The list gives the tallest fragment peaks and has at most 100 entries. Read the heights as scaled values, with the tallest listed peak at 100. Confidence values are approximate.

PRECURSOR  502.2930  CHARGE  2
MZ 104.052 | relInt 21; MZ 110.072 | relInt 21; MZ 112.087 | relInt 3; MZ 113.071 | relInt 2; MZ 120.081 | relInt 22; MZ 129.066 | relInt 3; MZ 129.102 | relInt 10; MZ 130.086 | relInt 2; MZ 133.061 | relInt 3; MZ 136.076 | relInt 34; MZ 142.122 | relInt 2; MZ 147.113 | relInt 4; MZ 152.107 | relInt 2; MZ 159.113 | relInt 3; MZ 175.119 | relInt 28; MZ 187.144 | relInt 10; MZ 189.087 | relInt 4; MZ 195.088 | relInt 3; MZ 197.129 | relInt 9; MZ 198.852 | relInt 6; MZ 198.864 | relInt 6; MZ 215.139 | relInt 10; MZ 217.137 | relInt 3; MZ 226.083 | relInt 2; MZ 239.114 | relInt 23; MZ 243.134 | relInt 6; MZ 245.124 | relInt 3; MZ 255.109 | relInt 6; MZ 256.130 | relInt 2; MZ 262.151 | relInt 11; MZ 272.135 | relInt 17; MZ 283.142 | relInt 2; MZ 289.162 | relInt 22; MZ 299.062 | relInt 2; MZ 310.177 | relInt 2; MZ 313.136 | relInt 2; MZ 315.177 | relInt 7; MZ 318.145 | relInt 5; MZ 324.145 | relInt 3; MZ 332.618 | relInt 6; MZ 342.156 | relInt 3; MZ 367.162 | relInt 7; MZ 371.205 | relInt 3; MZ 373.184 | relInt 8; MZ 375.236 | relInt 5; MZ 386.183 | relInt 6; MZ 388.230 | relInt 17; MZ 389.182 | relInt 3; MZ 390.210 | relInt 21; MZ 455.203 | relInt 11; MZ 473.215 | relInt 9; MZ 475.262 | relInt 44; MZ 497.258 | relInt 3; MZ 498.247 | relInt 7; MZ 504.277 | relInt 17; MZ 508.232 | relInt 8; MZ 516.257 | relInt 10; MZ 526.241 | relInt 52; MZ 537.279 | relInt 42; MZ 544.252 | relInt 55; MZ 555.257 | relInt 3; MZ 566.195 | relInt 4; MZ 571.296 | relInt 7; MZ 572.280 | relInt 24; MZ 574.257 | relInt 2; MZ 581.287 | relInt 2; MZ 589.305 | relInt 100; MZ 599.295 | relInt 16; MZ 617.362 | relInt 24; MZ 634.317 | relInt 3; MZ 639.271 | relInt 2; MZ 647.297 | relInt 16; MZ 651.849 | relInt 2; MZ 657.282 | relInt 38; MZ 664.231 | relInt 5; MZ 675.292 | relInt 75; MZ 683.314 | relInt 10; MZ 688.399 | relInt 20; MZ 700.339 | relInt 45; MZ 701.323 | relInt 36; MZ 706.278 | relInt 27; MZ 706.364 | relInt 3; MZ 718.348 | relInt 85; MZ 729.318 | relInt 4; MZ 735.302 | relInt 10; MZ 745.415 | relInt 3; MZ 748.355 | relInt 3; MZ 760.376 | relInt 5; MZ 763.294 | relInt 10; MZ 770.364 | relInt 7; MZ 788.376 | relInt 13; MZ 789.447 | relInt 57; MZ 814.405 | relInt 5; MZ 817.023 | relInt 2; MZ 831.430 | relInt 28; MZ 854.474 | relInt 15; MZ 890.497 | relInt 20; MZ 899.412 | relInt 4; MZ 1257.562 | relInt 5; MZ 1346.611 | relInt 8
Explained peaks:
- y7, 789.447
- y1, 175.119
- y5, 617.362
- y6, 688.399
- y8, 890.497
- y4, 504.277
- y2, 262.151
- b2, 215.139
- a2, 187.144
- b2-H2O, 197.129
- y3, 375.236
- y2-NH3, 245.124
- imm R-NH3, 112.087
Putative peptide: LTTALELSR [0.99]
Precursor mass error: +0.5 ppm
Explained intensity: 15%
Observed mass: 1002.571 Da
Residues the ladder does not order: none
Apparently also in the isolation window: HTFSAMLENSVNR (3+), giving b2 239.114, y2 289.162, b3 386.183, y3 388.230, b4 473.215, y4 475.262, b5 544.252, y5 589.305, b6 675.292, y6 718.348, b7 788.376, y7 831.430

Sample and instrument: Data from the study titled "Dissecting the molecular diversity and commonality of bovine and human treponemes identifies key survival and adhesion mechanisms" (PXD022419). The sample: organism: Treponema phagedenis; material: cell pellet. Digested with trypsin. Note that the instrument was Q Exactive.